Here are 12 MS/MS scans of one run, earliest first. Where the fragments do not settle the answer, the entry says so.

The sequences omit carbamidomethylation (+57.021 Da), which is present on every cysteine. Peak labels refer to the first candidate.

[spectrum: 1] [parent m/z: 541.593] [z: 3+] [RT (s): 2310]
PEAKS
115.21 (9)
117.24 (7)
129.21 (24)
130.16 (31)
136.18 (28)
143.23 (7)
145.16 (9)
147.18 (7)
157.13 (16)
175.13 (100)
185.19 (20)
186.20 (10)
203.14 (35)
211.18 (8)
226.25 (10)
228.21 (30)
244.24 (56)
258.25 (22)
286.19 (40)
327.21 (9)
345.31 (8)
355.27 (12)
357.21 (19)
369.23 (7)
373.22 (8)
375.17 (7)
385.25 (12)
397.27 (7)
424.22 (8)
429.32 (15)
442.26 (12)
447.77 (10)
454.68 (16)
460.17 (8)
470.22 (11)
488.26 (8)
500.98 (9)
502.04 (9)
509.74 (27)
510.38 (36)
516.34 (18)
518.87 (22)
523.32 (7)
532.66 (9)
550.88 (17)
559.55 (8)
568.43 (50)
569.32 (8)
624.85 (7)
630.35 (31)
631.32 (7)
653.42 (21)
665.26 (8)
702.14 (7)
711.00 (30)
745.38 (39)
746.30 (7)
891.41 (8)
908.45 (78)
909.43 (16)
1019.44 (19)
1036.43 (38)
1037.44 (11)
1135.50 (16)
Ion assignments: 147.18 -> y1; 244.24 -> y2; 429.32 -> y4; 516.34 -> y5; 630.35 -> y6; 745.38 -> y7; 373.22 -> y7++; 908.45 -> y8; 454.68 -> y8++; 1036.43 -> y9; 518.87 -> y9++; 1135.50 -> y10; 568.43 -> y10++; 624.85 -> y11++; 653.42 -> y12++; 711.00 -> y13++; 203.14 -> b2; 375.17 -> b4; 226.25 -> y2-H2O; 355.27 -> y3-NH3; 891.41 -> y8-NH3; 1019.44 -> y9-NH3; 509.74 -> y9-H2O++; 470.22 -> b5-H2O; 175.13 -> a2; 460.17 -> a5; 488.26 -> b5 or b9-H2O++; 136.18 -> Imm-Y; 631.32 -> y6 isotope; 746.30 -> y7 isotope; 909.43 -> y8 isotope; 1037.44 -> y9 isotope
Best candidate: DSN[+0.9840]GIVQYDNSGKPK
Estimated probability: 0.99
Modified residues: deamidation on N3
Chemical formula: C68H107N19O27
Bond coverage: 12 of 14
Source protein: Putative tail sheath protein (SPN3US_0256, G5DEZ9)
Protein's organism: Salmonella phage
Precursor neutral mass: 1621.757 Da

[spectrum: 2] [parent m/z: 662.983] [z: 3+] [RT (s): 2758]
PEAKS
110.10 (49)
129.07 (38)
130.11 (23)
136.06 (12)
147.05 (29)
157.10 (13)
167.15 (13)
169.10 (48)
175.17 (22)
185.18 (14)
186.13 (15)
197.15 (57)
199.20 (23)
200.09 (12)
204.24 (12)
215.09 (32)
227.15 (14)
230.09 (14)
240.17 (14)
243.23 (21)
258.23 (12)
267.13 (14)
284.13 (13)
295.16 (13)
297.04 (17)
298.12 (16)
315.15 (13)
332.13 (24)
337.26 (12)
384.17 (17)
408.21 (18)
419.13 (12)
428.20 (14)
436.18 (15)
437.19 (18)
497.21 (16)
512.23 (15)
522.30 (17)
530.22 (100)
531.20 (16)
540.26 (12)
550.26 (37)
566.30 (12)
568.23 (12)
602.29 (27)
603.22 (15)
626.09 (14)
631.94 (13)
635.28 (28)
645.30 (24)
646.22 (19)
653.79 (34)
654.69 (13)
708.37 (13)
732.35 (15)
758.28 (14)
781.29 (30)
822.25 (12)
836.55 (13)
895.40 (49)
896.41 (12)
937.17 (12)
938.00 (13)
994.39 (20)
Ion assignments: 147.05 -> y1; 332.13 -> y3; 530.22 -> y5; 645.30 -> y6; 732.35 -> y7; 895.40 -> y8; 994.39 -> y9; 566.30 -> y10++; 631.94 -> y11++; 781.29 -> y14++; 197.15 -> b2; 129.07 -> y1-H2O; 315.15 -> y3-NH3; 512.23 -> y5-H2O; 408.21 -> b4-H2O; 169.10 -> a2; 497.21 -> b5 or b9++; 110.10 -> Imm-H; 136.06 -> Imm-Y; 531.20 -> y5 isotope; 896.41 -> y8 isotope
Best candidate: [+26.0157]-LGTQANNMHVYSDPTGQK
Estimated probability: 0.85
Alternative assignments: other, probability 0.15
Modified residues: an acetaldehyde adduct on the N-terminus
Bond coverage: 11 of 17
Precursor neutral mass: 1985.927 Da

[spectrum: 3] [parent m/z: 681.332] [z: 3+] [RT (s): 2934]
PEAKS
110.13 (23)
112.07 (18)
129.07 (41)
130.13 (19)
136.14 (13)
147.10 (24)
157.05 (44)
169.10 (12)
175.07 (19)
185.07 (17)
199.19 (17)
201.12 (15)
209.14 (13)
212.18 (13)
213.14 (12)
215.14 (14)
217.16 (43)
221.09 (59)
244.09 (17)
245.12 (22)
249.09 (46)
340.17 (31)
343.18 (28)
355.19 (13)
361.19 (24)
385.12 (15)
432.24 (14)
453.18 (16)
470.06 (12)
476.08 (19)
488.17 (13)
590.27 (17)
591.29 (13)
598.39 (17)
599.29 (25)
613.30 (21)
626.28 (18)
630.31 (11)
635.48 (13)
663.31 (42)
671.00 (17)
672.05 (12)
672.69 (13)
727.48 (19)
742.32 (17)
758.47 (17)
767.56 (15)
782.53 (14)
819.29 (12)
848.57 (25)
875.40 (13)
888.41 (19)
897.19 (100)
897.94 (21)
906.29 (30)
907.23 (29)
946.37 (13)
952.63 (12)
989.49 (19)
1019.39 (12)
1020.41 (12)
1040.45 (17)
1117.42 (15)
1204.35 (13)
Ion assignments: 147.10 -> y1; 361.19 -> y3; 613.30 -> y5; 742.32 -> y6; 1040.45 -> y9; 671.00 -> y11++; 727.48 -> y12++; 848.57 -> y14++; 897.19 -> y15++; 249.09 -> b2; 129.07 -> y1-H2O; 343.18 -> y3-H2O; 782.53 -> y13-H2O++; 221.09 -> a2; 110.13 -> Imm-H; 136.14 -> Imm-Y
Best candidate: M[+15.9949]TPNQLHYNALEHDTLK isolated at M+1
Estimated probability: 0.99
Modified residues: oxidation on M1
Chemical formula: C88H137N25O29S
Bond coverage: 9 of 16
Source protein: Uncharacterized protein (SPN3US_0028, G5DEC1)
Protein's organism: Salmonella phage
Precursor neutral mass: 2040.974 Da (M+1 peak)

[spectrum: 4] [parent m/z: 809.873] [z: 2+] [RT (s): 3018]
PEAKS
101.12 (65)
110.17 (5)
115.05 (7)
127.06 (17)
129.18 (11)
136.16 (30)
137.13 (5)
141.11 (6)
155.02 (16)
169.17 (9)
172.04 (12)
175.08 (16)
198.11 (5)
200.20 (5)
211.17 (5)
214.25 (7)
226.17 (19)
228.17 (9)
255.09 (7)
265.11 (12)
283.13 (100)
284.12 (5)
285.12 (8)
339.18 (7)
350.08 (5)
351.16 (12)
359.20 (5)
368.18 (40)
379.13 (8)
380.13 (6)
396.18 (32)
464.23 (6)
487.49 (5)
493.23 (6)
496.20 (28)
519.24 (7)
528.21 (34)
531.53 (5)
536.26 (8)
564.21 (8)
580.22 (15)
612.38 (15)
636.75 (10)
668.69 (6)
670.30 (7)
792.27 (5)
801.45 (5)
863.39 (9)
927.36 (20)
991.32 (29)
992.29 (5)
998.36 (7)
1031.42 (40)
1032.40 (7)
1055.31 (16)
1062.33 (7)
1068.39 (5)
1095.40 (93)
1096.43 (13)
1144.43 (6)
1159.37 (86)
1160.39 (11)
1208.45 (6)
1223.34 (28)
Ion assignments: 175.08 -> y1; 1055.31 -> y8; 528.21 -> y8++; 1223.34 -> y10; 612.38 -> y10++; 668.69 -> y11++; 155.02 -> b2; 283.13 -> b3; 396.18 -> b4; 493.23 -> b5; 564.21 -> b6; 519.24 -> y8-H2O++; 265.11 -> b3-H2O; 379.13 -> b4-NH3; 127.06 -> a2; 255.09 -> a3; 368.18 -> a4; 536.26 -> a6
Best candidate: GPQLPAPNM[+15.9949]LM[+31.9898]MDR
Estimated probability: 0.20
Alternative assignments: GPQLPAPNM[+15.9949]LMM[+31.9898]DR, probability 0.10; GPQLPAPNMLM[+31.9898]M[+15.9949]DR, probability 0.10; other, probability 0.60
These differ only in where the modification sits.
Precursor neutral mass: 1617.731 Da

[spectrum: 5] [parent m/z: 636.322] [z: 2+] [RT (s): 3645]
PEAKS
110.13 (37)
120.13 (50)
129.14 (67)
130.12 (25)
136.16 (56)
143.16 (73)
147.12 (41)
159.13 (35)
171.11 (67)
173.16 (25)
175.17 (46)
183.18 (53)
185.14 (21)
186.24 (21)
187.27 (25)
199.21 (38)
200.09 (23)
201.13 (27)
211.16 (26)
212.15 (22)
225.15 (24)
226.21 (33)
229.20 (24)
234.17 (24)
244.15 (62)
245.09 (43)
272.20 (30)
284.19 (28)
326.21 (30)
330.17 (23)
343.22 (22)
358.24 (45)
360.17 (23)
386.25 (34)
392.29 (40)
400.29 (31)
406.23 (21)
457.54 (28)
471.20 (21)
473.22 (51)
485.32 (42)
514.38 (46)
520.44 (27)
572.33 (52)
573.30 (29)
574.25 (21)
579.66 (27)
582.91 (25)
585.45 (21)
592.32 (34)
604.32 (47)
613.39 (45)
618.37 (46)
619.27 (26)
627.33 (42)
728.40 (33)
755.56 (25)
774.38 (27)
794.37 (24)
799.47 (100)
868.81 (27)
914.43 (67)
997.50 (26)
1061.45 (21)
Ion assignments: 175.17 -> y1; 272.20 -> y2; 386.25 -> y3; 485.32 -> y4; 613.39 -> y5; 728.40 -> y6; 799.47 -> y7; 400.29 -> y7++; 914.43 -> y8; 514.38 -> y9++; 358.24 -> b3; 473.22 -> b4; 330.17 -> a3; 627.33 -> precursor-H2O++
Best candidate: FN[-17.0265]IDADKVNPR
Estimated probability: 0.75
Alternative assignments: other, probability 0.25
Precursor neutral mass: 1270.629 Da

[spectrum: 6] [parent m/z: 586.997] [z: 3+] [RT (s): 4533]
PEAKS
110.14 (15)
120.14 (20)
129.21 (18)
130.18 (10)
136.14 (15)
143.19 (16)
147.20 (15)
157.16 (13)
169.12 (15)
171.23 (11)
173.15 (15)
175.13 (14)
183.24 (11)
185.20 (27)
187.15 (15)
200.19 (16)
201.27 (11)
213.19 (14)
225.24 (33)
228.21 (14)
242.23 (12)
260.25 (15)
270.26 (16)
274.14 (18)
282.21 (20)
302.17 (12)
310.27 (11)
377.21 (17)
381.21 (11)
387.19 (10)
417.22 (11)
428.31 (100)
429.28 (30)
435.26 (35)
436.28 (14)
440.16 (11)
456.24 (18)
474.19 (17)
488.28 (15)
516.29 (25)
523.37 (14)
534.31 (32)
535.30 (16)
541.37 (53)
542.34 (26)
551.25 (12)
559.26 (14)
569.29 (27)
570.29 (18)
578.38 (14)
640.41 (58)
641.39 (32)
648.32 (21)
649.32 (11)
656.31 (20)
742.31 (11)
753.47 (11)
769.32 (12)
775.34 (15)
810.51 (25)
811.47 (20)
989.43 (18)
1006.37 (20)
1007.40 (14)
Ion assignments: 147.20 -> y1; 260.25 -> y2; 428.31 -> y4; 541.37 -> y5; 640.41 -> y6; 753.47 -> y7; 810.51 -> y8; 225.24 -> b2; 435.26 -> b4; 534.31 -> b5; 648.32 -> b6; 1006.37 -> b10; 242.23 -> y2-H2O; 523.37 -> y5-H2O; 417.22 -> b4-H2O; 516.29 -> b5-H2O; 429.28 -> y4 isotope; 436.28 -> b4 isotope; 542.34 -> y5 isotope; 641.39 -> y6 isotope; 649.32 -> b6 isotope; 1007.40 -> b10 isotope
Best candidate: HSPLVNN[+0.9840]GEGLVLPALK
Estimated probability: 0.75
Alternative assignments: HSPLVN[+0.9840]NGEGLVLPALK, probability 0.15
These differ only in where the modification sits.
Precursor neutral mass: 1757.969 Da

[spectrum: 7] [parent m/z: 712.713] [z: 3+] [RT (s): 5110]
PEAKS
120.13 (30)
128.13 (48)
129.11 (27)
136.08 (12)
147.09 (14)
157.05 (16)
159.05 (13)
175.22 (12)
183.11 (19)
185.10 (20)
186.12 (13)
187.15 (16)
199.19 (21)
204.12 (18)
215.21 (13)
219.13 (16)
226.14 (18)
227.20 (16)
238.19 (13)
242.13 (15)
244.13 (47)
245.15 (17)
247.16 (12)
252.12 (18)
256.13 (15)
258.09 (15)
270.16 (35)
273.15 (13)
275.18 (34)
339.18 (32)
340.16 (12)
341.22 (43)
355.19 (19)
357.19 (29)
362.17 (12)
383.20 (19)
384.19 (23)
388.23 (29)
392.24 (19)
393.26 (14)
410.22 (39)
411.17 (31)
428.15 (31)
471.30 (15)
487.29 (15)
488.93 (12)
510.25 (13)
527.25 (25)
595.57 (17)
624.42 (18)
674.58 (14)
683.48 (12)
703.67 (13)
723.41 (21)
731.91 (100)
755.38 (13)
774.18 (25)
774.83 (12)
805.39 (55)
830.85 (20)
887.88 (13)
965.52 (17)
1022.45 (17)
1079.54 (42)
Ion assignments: 147.09 -> y1; 204.12 -> y2; 275.18 -> y3; 388.23 -> y4; 487.29 -> y5; 244.13 -> y5++; 624.42 -> y6; 755.38 -> y7; 965.52 -> y9; 1022.45 -> y10; 1079.54 -> y11; 683.48 -> y14++; 731.91 -> y15++; 805.39 -> y16++; 270.16 -> b2; 357.19 -> b3; 428.15 -> b4; 527.25 -> b5; 258.09 -> y3-NH3; 252.12 -> b2-H2O; 339.18 -> b3-H2O; 410.22 -> b4-H2O; 510.25 -> b5-NH3; 128.13 -> a1; 242.13 -> a2; 120.13 -> Imm-F
Best candidate: [+42.0106]-LNSAVFPSAQGGPLMHVIAGK
Estimated probability: 0.85
Alternative assignments: other, probability 0.15
Modified residues: acetylation on the N-terminus
Chemical formula: C96H154N26O27S
Bond coverage: 16 of 20
Precursor neutral mass: 2135.117 Da

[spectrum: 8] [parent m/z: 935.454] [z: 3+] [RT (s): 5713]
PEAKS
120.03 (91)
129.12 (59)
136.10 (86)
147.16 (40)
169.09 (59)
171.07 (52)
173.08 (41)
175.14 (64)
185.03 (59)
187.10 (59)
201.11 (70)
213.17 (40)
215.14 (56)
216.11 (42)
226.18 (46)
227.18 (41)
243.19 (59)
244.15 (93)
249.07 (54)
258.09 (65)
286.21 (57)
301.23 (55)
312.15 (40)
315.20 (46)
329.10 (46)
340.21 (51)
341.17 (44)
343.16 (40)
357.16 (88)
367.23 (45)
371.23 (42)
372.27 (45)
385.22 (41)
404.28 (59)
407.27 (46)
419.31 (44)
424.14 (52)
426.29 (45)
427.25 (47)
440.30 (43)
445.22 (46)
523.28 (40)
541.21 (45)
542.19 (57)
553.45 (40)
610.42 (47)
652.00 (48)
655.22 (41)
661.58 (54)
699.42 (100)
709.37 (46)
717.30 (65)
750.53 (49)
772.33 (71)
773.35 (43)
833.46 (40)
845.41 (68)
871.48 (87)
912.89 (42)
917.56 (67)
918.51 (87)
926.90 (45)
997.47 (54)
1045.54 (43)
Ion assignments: 147.16 -> y1; 244.15 -> y2; 371.23 -> b6++; 340.21 -> a3; 833.46 -> y15++ or y8-H2O; 136.10 -> Imm-Y
Best candidate: HDDEEDLNN[+0.9840]GYQPTVPQIAAVRPPK
Estimated probability: 0.25
Alternative assignments: NELSQYGILPEEWGGESQFVHVSAK, probability 0.25; HDDEEDLN[+0.9840]NGYQPTVPQIAAVRPPK, probability 0.15; other, probability 0.35
Precursor neutral mass: 2803.340 Da

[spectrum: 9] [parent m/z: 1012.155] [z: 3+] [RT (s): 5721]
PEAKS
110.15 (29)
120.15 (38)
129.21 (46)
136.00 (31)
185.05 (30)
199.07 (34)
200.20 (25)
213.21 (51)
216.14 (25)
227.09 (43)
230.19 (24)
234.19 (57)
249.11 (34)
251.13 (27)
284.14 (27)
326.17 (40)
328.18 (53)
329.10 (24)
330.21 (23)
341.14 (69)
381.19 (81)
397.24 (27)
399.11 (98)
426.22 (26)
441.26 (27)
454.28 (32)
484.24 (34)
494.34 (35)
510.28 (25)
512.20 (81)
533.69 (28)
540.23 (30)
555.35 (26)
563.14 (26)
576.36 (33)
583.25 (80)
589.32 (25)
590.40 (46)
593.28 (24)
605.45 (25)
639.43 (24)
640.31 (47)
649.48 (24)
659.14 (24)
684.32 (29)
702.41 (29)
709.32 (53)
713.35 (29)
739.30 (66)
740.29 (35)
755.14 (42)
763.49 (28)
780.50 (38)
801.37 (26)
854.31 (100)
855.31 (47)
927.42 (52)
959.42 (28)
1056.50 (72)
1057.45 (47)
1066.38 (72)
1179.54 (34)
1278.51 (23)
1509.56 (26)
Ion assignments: none made
Best candidate: no reliable match
Precursor neutral mass: 3033.443 Da

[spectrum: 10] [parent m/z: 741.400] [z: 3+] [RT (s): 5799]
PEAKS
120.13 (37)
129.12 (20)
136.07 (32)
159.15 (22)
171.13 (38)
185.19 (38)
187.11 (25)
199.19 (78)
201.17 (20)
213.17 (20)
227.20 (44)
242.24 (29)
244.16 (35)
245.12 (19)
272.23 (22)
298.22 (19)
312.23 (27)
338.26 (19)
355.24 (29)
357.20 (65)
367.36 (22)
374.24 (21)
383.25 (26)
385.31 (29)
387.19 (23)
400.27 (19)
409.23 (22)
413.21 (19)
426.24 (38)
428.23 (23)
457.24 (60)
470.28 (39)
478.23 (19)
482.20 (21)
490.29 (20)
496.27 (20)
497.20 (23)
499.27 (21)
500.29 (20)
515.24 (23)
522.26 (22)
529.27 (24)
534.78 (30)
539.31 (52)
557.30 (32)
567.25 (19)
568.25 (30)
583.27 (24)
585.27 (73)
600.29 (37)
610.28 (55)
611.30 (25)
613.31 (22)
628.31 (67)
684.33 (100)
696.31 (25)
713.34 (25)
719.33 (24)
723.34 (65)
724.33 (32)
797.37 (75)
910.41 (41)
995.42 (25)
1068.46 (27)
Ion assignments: 400.27 -> y3; 457.24 -> y4; 585.27 -> y5; 684.33 -> y6; 797.37 -> y7; 910.41 -> y8; 613.31 -> y11++; 199.19 -> b2; 312.23 -> b3; 383.25 -> b4; 499.27 -> b10++; 1068.46 -> b11; 534.78 -> b11++; 600.29 -> b12++; 713.34 -> b14++; 567.25 -> y5-H2O; 490.29 -> b10-H2O++; 171.13 -> a2; 355.24 -> a4
Best candidate: VVIATDEPTAAMLLLVQGD[-18.0106]QR
Estimated probability: 0.85
Alternative assignments: other, probability 0.15
Modified residues: dehydration on D19
Chemical formula: C97H164N26O31S
Bond coverage: 12 of 20
Source protein: Putative major capsid protein (SPN3US_0075, G5DEG8)
Protein's organism: Salmonella phage
Precursor neutral mass: 2221.178 Da

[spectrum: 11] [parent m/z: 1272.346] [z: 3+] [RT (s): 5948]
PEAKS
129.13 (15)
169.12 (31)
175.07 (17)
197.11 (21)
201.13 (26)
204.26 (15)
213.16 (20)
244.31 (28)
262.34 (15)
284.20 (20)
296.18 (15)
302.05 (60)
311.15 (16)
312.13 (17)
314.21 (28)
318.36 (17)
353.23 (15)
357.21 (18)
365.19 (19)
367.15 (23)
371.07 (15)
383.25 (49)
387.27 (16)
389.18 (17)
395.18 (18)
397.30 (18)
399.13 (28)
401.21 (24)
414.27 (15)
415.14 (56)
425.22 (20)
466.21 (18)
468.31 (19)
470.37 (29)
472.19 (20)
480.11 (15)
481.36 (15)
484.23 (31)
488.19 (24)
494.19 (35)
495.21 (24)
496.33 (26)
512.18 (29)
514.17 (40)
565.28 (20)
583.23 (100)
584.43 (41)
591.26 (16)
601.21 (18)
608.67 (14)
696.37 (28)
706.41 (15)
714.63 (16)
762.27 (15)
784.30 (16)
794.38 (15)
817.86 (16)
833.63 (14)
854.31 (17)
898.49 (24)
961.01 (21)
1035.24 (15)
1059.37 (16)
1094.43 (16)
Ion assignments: 244.31 -> y2; 357.21 -> y3; 494.19 -> y4; 201.13 -> b2; 401.21 -> b4; 514.17 -> b5; 601.21 -> b6; 129.13 -> y1-H2O; 312.13 -> b3-H2O; 383.25 -> b4-H2O; 496.33 -> b5-H2O; 583.23 -> b6-H2O; 696.37 -> b7-H2O; 302.05 -> a3
Best candidate: VTEALSIPVIGIGAGNVTDGQILVM[+15.9949]HDAFGITGGHIPK isolated at M+1
Estimated probability: 0.60
Alternative assignments: other, probability 0.40
Precursor neutral mass: 3814.016 Da (M+1 peak)

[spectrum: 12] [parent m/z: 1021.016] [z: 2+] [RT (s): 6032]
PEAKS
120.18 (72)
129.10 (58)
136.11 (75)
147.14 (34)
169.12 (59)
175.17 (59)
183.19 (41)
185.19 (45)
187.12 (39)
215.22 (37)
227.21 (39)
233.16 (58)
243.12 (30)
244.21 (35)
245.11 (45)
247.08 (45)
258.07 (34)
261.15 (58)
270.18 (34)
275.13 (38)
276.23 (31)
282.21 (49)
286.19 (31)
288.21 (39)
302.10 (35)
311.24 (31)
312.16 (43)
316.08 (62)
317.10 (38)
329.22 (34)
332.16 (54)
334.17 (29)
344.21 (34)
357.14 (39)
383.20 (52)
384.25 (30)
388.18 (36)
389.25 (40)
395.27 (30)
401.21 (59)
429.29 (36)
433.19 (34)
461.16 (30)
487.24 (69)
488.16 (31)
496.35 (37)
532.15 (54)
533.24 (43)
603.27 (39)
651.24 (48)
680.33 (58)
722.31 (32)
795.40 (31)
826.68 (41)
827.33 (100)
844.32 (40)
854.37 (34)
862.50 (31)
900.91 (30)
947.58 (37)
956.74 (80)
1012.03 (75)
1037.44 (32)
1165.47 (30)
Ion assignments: 175.17 -> y1; 312.16 -> y2; 383.20 -> y3; 496.35 -> y4; 680.33 -> y6; 795.40 -> y7; 1037.44 -> y9; 275.13 -> b2; 332.16 -> b3; 461.16 -> b4; 532.15 -> b5; 603.27 -> b6; 247.08 -> a2; 1012.03 -> precursor-H2O++; 120.18 -> Imm-F
Best candidate: [+26.0157]-TFGEAACLQELDALLAHR
Estimated probability: 0.90
Modified residues: an acetaldehyde adduct on the N-terminus
Bond coverage: 12 of 17
Precursor neutral mass: 2040.017 Da

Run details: Biological source: Salmonella phage SPN3US. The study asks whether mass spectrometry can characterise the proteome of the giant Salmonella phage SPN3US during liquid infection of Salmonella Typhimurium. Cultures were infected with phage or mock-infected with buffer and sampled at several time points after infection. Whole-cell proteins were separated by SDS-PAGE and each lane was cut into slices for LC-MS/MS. Experimental condition: material: cells; medium: M9CA medium with glucose. The digestion used trypsin. Data acquired on Orbitrap Fusion Lumos. MS2 resolution: low (0.5 m/z tolerance).